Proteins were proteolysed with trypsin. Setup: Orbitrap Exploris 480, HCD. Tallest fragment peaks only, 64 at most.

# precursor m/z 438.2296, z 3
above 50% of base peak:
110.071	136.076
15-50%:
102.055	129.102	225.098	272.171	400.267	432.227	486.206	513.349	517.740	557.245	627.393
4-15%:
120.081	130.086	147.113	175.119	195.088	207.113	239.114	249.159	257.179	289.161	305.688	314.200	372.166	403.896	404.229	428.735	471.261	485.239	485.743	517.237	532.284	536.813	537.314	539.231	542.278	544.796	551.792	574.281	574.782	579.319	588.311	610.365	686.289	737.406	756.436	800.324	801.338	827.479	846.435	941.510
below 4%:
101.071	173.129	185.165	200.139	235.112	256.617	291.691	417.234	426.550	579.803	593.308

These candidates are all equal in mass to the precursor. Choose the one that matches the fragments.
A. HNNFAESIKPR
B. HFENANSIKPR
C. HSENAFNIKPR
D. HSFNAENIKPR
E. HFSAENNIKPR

HSFNAENIKPR, listed as D.

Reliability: 0.99
Annotation: 175.119 y1, 272.171 y2, 400.267 y3, 513.349 y4, 257.179 y4++, 627.393 y5, 314.200 y5++, 756.436 y6, 827.479 y7, 941.510 y8, 471.261 y8++, 544.796 y9++, 588.311 y10++, 225.098 b2, 372.166 b3, 486.206 b4, 557.245 b5, 686.289 b6, 800.324 b7, 610.365 y5-NH3, 305.688 y5-NH3++, 579.803 y10-NH3++, 539.231 b5-H2O, 432.227 parent-H2O+++, 102.055 imm(E), 110.071 imm(H), 120.081 imm(F)